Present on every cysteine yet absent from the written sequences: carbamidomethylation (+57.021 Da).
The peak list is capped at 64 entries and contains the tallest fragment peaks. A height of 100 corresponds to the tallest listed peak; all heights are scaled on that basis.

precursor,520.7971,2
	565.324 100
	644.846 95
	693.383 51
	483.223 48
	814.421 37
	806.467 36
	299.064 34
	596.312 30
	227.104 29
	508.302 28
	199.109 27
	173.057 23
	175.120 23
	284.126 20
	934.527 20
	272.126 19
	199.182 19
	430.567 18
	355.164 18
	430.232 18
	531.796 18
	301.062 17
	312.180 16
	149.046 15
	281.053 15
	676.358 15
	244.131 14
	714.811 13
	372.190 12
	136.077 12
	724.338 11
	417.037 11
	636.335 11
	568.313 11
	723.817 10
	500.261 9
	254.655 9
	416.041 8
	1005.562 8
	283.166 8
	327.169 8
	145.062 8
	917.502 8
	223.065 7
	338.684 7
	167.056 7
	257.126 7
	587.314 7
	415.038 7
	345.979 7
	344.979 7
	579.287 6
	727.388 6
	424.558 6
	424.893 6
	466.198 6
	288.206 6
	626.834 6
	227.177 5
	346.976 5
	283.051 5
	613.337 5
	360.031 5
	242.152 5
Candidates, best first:
1) LLSGGLGGPNR, high, 99%
PTMs: none | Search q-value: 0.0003 | From protein: Actin maturation protease (ACTMAP, Q5BKX5) | Measured neutral mass: 1039.580 Da | Residues whose order the peaks leave open: G4-L6, G7-N10
Annotated peaks:
	565.324 100 <none>
	644.846 95 <none>
	693.383 51 <none>
	483.223 48 <none>
	814.421 37 <y9>
	806.467 36 <none>
	299.064 34 <none>
	596.312 30 <y6-NH3>
	227.104 29 <none>
	508.302 28 <none>
	199.109 27 <none>
	173.057 23 <none>
	175.120 23 <y1>
	284.126 20 <none>
	934.527 20 <none>
	272.126 19 <none>
	199.182 19 <a2>
	430.567 18 <none>
	355.164 18 <none>
	430.232 18 <none>
	531.796 18 <none>
	301.062 17 <none>
	312.180 16 <none>
	149.046 15 <none>
	281.053 15 <none>
	676.358 15 <none>
	244.131 14 <none>
	714.811 13 <none>
	372.190 12 <none>
	136.077 12 <none>
	724.338 11 <none>
	417.037 11 <none>
	636.335 11 <none>
	568.313 11 <none>
	723.817 10 <none>
	500.261 9 <y5>
	254.655 9 <none>
	416.041 8 <none>
	1005.562 8 <none>
	283.166 8 <none>
	327.169 8 <none>
	145.062 8 <none>
	917.502 8 <none>
	223.065 7 <none>
	338.684 7 <none>
	167.056 7 <none>
	257.126 7 <none>
	587.314 7 <none>
	415.038 7 <none>
	345.979 7 <none>
	344.979 7 <none>
	579.287 6 <none>
	727.388 6 <y8>
	424.558 6 <none>
	424.893 6 <none>
	466.198 6 <none>
	288.206 6 <none>
	626.834 6 <none>
	227.177 5 <b2>
	346.976 5 <none>
	283.051 5 <none>
	613.337 5 <none>
	360.031 5 <none>
	242.152 5 <none>
Likely interfering peptide: DGVPEGAQLQGPVHR, charge 3, m/z 520.60; its peaks: b2 173.057, b3 272.126, y2 312.180, y4 508.302, y5 565.324, y6 693.383, y7 806.467, y8 934.527, y9 1005.562

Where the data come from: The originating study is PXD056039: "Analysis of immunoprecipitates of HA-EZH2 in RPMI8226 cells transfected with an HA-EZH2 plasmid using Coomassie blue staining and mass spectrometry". Derived from Homo sapiens. The peptides result from digestion with trypsin. How were the spectra acquired? On LTQ Orbitrap, using HCD.